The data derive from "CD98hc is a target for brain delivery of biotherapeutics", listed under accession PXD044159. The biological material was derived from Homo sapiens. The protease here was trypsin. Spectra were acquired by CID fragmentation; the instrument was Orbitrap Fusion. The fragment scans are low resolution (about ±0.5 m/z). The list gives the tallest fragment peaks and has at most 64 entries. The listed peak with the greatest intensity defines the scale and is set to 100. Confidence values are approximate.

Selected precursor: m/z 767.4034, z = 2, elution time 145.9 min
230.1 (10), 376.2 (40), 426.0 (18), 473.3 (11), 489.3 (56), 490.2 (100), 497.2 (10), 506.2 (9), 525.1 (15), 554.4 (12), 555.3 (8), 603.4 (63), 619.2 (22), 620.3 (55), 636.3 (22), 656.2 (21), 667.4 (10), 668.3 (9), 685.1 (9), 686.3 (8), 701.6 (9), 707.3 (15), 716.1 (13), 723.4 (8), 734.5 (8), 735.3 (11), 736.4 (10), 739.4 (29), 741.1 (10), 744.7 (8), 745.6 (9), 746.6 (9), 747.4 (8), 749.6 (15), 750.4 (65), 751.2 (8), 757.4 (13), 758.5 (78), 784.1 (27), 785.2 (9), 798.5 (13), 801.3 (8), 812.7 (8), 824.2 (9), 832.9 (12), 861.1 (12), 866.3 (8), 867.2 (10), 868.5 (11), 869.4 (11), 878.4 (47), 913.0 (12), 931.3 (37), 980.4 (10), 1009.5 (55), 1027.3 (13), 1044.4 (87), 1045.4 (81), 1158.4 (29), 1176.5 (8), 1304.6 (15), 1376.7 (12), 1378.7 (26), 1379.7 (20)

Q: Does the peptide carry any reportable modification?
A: Yes. What should be reported: a TMT 6/10/11-plex tag on K10.

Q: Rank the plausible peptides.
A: FDYVMQFLNK[TMT6plex] (99%)

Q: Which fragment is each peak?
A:
mz,ion
376.2,y1
426.0,b3
473.3,y2-NH3
490.2,y2
497.2,a4
525.1,b4
603.4,y3
636.3,y8++
656.2,b5
750.4,y4
751.2,y4 isotope
758.5,precursor-H2O++
784.1,b6
785.2,b6 isotope
878.4,y5
931.3,b7
1009.5,y6
1027.3,b8-NH3
1044.4,b8
1158.4,b9

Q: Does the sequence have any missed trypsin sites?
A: None.

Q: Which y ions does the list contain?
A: y1, y2, y3, y4, y5, y6 and y8.

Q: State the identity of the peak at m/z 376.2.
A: Peak at m/z 376.2, assigned y1: the last residue (K), charge 1+.

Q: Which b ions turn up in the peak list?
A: b3, b4, b5, b6, b7, b8 and b9.